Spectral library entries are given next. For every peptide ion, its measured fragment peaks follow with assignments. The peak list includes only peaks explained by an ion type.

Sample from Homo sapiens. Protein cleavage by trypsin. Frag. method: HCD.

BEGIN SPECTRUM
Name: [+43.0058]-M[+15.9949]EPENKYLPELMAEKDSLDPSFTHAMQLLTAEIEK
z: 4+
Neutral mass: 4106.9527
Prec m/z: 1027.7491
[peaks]
120.081 = 31 F immonium, 129.102 = 75 y1-H2O, 130.086 = 24 y1-NH3, 136.076 = 19 Y immonium, 147.113 = 45 y1, 191.049 = 58 b1, 227.103 = 66 int(EP), 243.133 = 15 int(EL),
258.145 = 44 y2-H2O, 276.155 = 47 y2, 340.186 = 47 int(LPE), 341.145 = 31 int(PEN), 389.239 = 45 y3, 469.240 = 35 int(PENK), 518.281 = 21 y4, 519.292 = 16 int(NKYL),
589.319 = 35 y5, 632.302 = 18 int(PENKY), 641.303 = 19 int(PSFTHA), 690.368 = 50 y6, 692.370 = 28 y12++, 742.893 = 19 y13++, 745.388 = 53 int(PENKYL), 803.450 = 40 y7,
908.468 = 100 y16++, 916.535 = 36 y8, 951.383 = 33 b7, 965.978 = 17 y17++, 1023.488 = 19 prec-NH3++++, 1044.597 = 29 y9, 1047.443 = 25 b8-NH3, 1064.472 = 63 b8,
1123.557 = 29 y20++, 1147.019 = 30 b19++, 1175.634 = 65 y10, 1246.674 = 63 y11, 1290.566 = 18 b10, 1383.731 = 25 y12, 1815.937 = 20 y16
END SPECTRUM
Estimated probability: 99%

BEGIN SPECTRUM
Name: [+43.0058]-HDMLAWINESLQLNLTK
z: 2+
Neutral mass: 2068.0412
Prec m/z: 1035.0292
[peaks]
129.102 = 9 y1-H2O, 147.113 = 13 y1, 153.077 = 28 a1, 159.091 = 10 W immonium, 181.072 = 26 b1, 228.135 = 11 int(IN), 242.150 = 6 int(LQ), 244.092 = 8 int(NE),
248.161 = 20 y2, 258.123 = 6 int(AW), 296.099 = 100 b2, 329.181 = 8 int(SLQ), 356.193 = 7 int(QLN), 361.244 = 13 y3, 399.145 = 18 a3, 427.139 = 90 b3,
431.195 = 6 int(DMLA), 444.210 = 7 int(INES), 458.261 = 8 y4-NH3, 469.277 = 6 int(LQLN), 475.288 = 30 y4, 512.229 = 13 a4, 540.224 = 52 b4, 568.254 = 21 b9-H2O++,
588.372 = 23 y5, 611.261 = 58 b5, 698.425 = 6 y6-H2O, 699.406 = 14 y6-NH3, 716.429 = 18 y6, 797.343 = 7 b6, 829.522 = 8 y7, 910.430 = 6 b7,
916.548 = 15 y8, 1045.591 = 9 y9, 1142.610 = 7 y10-NH3, 1159.633 = 32 y10, 1272.719 = 23 y11, 1458.794 = 31 y12, 1529.831 = 22 y13, 1642.932 = 7 y14
END SPECTRUM
Estimated probability: 99%